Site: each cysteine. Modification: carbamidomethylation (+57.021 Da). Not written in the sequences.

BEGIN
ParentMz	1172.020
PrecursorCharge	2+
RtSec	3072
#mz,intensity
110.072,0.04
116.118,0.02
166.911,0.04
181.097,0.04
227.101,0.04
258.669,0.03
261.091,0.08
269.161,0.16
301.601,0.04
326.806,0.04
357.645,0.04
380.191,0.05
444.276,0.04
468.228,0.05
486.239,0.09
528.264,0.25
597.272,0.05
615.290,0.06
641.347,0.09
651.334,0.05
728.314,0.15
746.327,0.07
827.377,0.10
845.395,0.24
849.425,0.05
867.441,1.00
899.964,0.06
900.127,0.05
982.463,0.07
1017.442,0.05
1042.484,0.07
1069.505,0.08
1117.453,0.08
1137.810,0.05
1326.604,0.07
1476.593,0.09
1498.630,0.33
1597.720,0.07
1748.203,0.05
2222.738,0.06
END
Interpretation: MEVGPTMVGDEQSDPELMQHL
Match confidence: near certain
Mods: none
Formula: C97H155N25O36S3
Stretches of unproven order: M1-E2, V3-T6, G9-D10, E11-Q12, P15-E16, M18-Q19, H20-L21
Annotation: 110.07 H immonium, 261.09 b_2, 269.16 y_2, 380.19 y_3-NH3, 486.24 int(PTMVG), 528.26 y_4, 597.27 b_6-H2O, 615.29 b_6, 641.35 y_5, 728.31 b_7-H2O, 746.33 b_7, 827.38 b_8-H2O, 845.40 b_8, 849.43 y_7-H2O, 867.44 y_7, 982.46 y_8, 1017.44 b_10, 1069.51 y_9, 1326.60 y_11, 1476.59 b_14, 1498.63 y_13, 1597.72 y_14

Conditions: The biological source of the sample is Homo sapiens. For these spectra the fragmentation method was HCD.